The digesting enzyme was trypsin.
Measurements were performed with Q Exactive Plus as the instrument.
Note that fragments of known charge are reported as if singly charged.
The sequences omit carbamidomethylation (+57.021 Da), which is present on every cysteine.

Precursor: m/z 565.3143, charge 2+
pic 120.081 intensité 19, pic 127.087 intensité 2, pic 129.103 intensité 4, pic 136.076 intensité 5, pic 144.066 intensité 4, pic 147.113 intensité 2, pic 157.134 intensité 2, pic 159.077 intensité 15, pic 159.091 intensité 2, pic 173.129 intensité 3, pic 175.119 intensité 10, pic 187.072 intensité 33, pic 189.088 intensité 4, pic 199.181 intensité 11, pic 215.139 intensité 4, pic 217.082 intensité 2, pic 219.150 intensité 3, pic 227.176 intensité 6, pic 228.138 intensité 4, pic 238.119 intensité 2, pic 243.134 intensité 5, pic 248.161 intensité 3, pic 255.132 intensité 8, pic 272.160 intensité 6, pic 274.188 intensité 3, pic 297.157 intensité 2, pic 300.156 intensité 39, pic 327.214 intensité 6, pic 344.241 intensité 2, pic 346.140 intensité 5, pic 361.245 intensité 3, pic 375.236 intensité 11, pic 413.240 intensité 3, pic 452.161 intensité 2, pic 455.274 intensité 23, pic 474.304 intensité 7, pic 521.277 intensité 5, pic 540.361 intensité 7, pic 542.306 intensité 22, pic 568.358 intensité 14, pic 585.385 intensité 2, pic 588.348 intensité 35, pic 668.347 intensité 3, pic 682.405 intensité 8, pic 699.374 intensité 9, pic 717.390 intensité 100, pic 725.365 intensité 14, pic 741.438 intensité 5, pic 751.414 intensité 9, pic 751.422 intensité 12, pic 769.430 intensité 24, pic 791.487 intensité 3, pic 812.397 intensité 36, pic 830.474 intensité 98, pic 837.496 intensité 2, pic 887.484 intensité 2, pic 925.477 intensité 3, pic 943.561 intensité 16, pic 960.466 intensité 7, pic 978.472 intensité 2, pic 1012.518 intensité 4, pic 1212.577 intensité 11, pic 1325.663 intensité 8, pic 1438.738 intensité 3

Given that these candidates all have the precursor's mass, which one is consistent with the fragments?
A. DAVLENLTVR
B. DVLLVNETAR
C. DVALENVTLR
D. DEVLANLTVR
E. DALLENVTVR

Selected: E, DALLENVTVR. The counts of b and y ions that match are 5 for A, 1 for B, 1 for C, 3 for D and 11 for E.

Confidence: firm
Assignments: 159.077 (a2) | 175.119 (y1) | 187.072 (b2) | 199.181 (int LL-CO) | 215.139 (int LE-CO) | 227.176 (int LL) | 243.134 (int LE) | 272.160 (a3) | 274.188 (y2) | 300.156 (b3) | 375.236 (y3) | 413.240 (b4) | 474.304 (y4) | 588.348 (y5) | 699.374 (y6-H2O) | 717.390 (y6) | 830.474 (y7) | 943.561 (y8)